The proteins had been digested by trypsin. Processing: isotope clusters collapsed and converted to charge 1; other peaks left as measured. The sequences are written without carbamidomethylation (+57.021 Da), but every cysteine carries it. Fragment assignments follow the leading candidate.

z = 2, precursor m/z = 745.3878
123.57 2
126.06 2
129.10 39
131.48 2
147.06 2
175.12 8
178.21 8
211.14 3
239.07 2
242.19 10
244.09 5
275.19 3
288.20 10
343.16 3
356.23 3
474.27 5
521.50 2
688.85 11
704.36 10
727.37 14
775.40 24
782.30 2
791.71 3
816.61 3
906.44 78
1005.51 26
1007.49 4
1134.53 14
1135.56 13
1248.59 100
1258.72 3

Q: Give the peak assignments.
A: y1 175.12, y2 288.20, y4 474.27, y6 704.36, y7 775.40, y8 906.44, y9 1005.51, y10 1134.53, y11 1248.59, y12²⁺ 688.85, b2 242.19, b3 356.23, int NE 244.09, int NEV 343.16

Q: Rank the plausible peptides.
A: LKNEVMATEGELR
Conf.: firm

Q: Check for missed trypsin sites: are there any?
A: Count: 1. Location: after K2.